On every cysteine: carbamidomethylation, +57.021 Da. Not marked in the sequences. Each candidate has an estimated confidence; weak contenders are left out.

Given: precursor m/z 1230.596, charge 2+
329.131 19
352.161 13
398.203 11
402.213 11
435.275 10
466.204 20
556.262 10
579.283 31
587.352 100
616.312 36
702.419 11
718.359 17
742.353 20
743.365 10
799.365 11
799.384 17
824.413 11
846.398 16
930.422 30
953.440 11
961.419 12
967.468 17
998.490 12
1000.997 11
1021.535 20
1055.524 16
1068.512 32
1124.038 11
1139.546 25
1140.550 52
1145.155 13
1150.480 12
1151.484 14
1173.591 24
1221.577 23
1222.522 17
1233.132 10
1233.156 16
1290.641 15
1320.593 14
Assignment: DVHNLYGMLQHMATFDGLLER 90%
Modifications: none
Matched intensity: 34%
Observed mass: 2459.177 Da
Stretches of unproven order: D1-H3, L9-M12, A13-D16, G17-R21
Fragment assignments:
587.352  y5
1021.535  y9
352.161  b3
466.204  b4
579.283  b5
742.353  b6
799.365  b7
930.422  b8
1221.577  precursor-18(2+)
Looks chimeric with: VSCLGVTEDGMAVATGSWDSFLR/2 at m/z 1229.57, with y3 435.275, b6 616.312, b8 846.398, y8 967.468, y9 1068.512, y10 1139.546

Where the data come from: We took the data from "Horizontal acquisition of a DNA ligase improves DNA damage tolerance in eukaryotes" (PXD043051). The origin of the sample is Adineta vaga. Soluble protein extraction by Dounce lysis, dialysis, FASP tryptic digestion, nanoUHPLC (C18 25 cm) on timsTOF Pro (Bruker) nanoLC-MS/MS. Conditions of this sample: material: whole animal soluble protein extract. Proteins were subjected to digestion with trypsin. Instrument | timsTOF Pro.